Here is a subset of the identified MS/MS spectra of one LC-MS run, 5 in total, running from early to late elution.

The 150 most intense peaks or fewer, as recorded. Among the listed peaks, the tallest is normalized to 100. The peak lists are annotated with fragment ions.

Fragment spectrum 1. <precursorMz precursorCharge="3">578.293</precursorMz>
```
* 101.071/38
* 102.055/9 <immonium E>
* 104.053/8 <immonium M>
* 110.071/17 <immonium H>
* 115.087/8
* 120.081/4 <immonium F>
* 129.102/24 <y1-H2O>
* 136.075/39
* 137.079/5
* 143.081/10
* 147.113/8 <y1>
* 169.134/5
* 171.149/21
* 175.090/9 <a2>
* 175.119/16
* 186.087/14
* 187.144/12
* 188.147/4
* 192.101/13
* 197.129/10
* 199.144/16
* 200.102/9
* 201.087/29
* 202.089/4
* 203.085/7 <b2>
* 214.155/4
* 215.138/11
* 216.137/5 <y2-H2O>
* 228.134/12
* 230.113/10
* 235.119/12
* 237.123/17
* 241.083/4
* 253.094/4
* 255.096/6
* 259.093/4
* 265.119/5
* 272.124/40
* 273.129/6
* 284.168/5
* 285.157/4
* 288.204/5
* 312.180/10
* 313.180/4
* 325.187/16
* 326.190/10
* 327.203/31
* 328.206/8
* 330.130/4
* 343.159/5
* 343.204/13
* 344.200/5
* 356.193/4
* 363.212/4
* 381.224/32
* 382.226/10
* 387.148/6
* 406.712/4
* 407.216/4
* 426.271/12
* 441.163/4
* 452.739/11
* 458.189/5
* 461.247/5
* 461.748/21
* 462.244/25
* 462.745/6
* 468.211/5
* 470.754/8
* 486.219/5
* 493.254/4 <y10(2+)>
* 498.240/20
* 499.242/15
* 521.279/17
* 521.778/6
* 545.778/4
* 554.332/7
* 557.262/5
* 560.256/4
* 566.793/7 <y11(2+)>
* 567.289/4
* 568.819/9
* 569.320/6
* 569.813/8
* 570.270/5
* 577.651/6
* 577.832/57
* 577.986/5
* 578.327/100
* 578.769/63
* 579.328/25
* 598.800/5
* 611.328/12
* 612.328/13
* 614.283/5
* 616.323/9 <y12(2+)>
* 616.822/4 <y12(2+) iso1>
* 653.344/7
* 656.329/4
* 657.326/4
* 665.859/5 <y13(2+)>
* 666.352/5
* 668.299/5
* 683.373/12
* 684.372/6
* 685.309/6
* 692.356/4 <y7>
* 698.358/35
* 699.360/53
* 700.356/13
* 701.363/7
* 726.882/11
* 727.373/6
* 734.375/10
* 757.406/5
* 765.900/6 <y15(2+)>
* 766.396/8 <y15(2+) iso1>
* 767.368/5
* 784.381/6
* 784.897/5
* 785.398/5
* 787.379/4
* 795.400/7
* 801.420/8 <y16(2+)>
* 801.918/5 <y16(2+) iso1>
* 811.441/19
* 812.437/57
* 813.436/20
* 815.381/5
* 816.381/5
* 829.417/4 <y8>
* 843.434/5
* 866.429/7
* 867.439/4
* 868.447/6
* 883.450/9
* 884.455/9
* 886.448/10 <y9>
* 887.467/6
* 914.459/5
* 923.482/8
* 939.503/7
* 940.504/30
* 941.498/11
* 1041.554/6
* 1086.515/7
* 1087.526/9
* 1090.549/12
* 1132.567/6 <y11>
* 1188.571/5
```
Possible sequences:
* MAEAVVFVGHGKTDGSK	90%
Elemental formula: C75H121N21O24S; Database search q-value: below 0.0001; Protein match: Inositol-1-monophosphatase (Amuc_1242, B2URI2); Order taken from the database: E3-A4, G11-S16
Further peaks fit a co-eluting peptide: LTQLSLGEHR, charge 2, m/z 577.32; its peaks: y1 175.119, b2 215.138, y2 312.180, y4 498.240, y5 611.328, y6 698.358, y7 811.441, y8 939.503

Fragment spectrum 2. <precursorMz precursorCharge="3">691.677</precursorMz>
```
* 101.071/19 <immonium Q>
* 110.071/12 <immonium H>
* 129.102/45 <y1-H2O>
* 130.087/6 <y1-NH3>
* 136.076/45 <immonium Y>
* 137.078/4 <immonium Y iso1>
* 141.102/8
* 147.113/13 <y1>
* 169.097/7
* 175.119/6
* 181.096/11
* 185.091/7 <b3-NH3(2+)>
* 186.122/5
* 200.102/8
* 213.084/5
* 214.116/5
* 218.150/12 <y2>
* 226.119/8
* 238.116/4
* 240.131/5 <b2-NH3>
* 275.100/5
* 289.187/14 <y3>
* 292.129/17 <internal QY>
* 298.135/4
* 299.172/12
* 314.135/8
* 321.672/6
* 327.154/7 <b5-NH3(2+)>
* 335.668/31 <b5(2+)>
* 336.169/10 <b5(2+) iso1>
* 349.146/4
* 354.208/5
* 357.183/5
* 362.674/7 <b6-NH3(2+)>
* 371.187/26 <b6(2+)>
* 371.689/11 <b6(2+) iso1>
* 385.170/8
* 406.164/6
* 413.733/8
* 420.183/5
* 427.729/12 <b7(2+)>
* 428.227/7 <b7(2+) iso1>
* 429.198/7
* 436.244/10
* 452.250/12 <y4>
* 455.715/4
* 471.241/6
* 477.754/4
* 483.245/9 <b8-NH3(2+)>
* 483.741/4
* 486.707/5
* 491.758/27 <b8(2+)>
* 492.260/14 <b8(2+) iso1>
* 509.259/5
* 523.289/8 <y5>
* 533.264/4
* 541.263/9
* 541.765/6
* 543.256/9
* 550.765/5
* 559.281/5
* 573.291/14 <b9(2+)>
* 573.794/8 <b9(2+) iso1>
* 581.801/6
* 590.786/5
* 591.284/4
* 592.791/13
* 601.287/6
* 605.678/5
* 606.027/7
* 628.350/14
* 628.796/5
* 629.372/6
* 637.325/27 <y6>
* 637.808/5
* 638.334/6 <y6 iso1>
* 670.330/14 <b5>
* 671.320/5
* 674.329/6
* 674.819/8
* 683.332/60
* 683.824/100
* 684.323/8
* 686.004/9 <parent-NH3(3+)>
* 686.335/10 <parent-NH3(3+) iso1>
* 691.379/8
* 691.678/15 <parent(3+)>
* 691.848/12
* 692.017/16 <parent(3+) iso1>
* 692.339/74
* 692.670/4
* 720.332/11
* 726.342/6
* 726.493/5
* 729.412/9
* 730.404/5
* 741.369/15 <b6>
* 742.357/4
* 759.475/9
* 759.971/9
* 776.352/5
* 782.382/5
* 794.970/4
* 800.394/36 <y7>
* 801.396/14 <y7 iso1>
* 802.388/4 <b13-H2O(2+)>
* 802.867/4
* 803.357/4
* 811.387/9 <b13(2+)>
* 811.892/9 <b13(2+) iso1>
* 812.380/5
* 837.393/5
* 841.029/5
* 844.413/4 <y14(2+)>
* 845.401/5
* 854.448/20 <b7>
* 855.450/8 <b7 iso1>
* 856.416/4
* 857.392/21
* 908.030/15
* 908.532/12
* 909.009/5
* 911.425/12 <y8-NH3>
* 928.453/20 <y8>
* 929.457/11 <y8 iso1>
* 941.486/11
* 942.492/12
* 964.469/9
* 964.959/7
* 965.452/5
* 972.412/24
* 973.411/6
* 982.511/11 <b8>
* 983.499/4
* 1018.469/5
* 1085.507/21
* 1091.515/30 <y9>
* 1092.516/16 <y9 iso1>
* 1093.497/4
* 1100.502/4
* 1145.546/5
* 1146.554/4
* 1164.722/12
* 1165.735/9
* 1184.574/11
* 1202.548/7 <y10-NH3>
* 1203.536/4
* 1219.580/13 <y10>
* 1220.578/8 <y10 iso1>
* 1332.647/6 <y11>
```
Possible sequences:
* KQEFHALQYQYNAYAAK	99%
Elemental formula: C96H137N25O27; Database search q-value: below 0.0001; Protein match: Lipoprotein (Amuc_1486, B2UL35); Order taken from the database: K1-E3, F4-H5
Further peaks fit a co-eluting peptide: QAVLDHCEELAR, charge 2, m/z 692.34; its peaks: y1 175.119, b2 200.102, b3 299.172, y6 720.332, y7 857.392, y9 1085.507, y10 1184.574

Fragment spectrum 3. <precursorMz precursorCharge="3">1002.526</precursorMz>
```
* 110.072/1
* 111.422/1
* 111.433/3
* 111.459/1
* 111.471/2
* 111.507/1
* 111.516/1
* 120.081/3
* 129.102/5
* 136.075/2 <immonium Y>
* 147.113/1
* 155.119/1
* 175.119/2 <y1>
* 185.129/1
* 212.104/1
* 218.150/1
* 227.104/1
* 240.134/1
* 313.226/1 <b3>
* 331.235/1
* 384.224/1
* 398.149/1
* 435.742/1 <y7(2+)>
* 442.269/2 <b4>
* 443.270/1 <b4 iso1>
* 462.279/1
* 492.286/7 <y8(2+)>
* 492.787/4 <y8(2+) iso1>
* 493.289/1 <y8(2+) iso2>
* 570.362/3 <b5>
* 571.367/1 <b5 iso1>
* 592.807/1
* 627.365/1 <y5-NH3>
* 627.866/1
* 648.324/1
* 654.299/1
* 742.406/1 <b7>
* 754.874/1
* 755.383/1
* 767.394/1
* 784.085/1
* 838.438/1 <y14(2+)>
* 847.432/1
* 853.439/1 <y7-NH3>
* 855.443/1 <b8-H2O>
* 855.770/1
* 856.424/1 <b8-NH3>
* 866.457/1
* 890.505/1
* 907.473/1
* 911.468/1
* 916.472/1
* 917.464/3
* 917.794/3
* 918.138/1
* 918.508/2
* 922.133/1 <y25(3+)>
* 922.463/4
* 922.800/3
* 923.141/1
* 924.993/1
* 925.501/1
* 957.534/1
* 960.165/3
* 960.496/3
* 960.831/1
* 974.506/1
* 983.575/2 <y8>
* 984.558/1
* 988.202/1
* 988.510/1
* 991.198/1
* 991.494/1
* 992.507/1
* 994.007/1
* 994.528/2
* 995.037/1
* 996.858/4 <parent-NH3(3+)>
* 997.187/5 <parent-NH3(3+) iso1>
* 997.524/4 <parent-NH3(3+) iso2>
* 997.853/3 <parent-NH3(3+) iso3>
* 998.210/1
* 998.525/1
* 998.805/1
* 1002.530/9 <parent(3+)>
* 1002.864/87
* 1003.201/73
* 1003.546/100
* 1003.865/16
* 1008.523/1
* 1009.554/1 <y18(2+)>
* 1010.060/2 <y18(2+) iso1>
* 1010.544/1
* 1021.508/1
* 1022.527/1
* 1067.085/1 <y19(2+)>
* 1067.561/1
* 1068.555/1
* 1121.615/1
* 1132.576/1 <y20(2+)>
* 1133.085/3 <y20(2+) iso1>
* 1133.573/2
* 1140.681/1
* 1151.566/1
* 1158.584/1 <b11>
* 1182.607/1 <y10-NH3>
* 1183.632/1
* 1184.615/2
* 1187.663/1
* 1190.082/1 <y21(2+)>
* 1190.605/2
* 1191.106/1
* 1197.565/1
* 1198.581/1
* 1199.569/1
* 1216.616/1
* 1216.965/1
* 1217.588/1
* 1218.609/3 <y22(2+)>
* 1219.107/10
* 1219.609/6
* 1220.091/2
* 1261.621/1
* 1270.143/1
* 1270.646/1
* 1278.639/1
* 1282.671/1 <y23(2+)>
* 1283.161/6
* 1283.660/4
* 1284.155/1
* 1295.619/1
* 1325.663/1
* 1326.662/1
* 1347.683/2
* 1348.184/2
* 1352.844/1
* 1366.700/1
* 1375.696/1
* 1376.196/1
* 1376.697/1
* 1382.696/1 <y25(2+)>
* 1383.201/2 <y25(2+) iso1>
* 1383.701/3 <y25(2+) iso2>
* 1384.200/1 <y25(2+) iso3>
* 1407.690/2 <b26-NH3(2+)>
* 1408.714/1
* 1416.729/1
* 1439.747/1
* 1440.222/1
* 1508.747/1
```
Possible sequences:
* KLAEKGDMDAVTALYTVTDLPEAELRR	90%
Elemental formula: C130H217N35O44S; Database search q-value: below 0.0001; Protein match: Sel1 domain protein repeat-containing protein (Amuc_2163, B2UPU2); Order taken from the database: K1-L2, A10-V11, T12-A13, L14-D19, P21-R26

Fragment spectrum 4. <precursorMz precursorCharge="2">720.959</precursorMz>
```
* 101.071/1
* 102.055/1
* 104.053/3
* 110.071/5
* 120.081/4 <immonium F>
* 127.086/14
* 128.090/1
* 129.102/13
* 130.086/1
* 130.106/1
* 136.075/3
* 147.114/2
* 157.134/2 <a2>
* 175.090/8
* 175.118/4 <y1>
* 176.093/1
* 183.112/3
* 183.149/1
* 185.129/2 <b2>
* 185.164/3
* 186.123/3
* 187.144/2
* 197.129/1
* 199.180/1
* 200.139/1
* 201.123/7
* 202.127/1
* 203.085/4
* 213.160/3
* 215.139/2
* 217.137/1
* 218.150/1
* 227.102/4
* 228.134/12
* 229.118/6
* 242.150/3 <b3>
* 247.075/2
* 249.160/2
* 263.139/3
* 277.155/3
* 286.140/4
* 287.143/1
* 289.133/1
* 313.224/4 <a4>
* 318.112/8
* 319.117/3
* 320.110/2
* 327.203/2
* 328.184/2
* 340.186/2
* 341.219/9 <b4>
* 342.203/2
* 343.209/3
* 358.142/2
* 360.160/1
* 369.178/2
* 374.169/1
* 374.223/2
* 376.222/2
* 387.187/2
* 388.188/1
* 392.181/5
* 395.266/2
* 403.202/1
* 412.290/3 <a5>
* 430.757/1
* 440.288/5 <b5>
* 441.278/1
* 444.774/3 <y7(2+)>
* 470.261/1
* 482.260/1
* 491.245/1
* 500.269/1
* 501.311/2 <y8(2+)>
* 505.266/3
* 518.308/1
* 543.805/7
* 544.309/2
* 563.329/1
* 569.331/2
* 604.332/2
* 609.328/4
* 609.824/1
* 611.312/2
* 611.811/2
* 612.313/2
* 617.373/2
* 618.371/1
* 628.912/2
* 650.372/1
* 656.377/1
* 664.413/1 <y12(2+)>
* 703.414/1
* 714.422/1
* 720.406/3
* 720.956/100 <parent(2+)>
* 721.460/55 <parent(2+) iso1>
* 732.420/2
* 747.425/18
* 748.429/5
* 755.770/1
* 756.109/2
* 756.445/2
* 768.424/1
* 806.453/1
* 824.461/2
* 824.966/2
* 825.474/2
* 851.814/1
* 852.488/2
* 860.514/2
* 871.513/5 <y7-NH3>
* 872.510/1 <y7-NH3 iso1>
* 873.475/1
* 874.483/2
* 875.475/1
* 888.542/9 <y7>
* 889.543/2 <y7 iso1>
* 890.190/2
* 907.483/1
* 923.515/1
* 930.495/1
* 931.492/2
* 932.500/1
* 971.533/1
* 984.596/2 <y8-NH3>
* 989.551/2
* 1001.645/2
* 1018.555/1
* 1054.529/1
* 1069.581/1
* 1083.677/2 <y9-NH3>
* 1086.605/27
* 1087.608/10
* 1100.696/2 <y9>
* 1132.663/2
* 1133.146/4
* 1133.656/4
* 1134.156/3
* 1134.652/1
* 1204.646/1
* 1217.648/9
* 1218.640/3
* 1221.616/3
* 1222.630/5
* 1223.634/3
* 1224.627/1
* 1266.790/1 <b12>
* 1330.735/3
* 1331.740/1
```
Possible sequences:
* LAGVVLPLFSLRR	99%
Elemental formula: C68H117N19O15; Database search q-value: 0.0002; Protein match: 4-alpha-glucanotransferase (Amuc_1621, B2ULZ7); Order taken from the database: P7-R12
Further peaks fit a co-eluting peptide: GAVLVEVYIMPEIPGHLPAR, charge 3, m/z 721.07; its peaks: b3 228.134, y3 343.209, b6 569.331, y6 650.372, y7 747.425, y8 860.514, y9 989.551, y10 1086.605, y11 1217.648, y12 1330.735

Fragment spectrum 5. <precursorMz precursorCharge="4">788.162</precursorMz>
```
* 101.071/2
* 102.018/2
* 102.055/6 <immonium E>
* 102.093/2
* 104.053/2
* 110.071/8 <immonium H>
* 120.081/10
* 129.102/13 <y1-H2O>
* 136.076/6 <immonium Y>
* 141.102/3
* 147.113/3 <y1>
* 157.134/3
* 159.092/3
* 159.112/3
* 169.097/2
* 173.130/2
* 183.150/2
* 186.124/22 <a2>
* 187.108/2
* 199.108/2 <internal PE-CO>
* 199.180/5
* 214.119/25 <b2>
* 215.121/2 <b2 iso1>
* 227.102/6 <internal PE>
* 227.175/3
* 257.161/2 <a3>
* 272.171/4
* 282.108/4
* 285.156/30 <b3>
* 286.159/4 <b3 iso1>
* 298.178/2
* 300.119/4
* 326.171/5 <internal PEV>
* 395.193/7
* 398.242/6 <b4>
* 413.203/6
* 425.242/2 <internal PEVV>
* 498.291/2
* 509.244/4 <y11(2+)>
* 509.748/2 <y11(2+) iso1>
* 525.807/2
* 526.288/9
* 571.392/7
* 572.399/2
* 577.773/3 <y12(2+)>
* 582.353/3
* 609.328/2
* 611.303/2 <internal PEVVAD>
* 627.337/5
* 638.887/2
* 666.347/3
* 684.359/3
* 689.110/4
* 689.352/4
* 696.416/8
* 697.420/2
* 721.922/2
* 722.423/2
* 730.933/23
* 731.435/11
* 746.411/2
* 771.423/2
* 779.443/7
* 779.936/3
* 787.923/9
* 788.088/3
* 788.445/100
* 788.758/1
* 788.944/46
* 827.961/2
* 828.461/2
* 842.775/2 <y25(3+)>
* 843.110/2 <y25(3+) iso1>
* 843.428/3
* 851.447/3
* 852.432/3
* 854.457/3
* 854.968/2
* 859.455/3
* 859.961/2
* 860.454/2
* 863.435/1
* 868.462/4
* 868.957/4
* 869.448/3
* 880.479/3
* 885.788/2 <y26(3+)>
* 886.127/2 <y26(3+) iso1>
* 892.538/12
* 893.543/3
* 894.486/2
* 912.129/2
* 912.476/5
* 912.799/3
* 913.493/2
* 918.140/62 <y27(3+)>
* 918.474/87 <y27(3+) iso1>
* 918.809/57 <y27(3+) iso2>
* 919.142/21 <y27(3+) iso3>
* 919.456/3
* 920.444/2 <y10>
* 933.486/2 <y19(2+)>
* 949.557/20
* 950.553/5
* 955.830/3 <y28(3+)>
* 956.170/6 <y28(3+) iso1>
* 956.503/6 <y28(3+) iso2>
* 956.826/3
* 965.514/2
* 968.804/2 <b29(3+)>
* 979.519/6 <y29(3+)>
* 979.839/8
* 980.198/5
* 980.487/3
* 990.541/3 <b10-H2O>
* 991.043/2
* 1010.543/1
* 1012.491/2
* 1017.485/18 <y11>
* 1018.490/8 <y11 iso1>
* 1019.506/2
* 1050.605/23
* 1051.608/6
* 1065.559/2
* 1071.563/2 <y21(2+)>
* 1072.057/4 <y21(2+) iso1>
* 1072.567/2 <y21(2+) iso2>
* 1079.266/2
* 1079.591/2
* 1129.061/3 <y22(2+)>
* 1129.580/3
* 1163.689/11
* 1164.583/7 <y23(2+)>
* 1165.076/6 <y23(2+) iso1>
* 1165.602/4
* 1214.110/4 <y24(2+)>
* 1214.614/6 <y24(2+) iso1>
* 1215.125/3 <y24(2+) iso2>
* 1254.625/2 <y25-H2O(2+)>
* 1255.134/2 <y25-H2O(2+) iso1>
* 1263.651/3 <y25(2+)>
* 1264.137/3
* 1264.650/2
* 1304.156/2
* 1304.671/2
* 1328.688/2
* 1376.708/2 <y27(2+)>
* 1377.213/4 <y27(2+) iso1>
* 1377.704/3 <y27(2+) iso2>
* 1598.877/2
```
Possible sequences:
* NVAIPEVVADYIGRLVNATHPGESEASGGVK	90%
Elemental formula: C137H221N39O46; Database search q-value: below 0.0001; Protein match: ATPase associated with various cellular activities AAA_3 (Amuc_1170, B2URB0); Order taken from the database: N1-V2, Y11-I12, G13-T19, G22-G29

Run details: The analysed material came from Akkermansia muciniphila ATCC BAA-835. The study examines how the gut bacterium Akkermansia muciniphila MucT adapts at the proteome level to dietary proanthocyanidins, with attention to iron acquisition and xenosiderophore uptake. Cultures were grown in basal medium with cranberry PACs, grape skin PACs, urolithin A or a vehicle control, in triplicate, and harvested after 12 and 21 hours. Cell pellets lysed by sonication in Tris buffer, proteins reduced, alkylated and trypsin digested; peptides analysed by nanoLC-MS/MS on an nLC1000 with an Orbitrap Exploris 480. Sample conditions: strain: MucT (ATCC BAA-835); material: cells; medium: basal medium; treatment: vehicle control; time: 21 h. Digest: trypsin. Acquisition details: instrument Orbitrap Exploris 480, fragmentation HCD.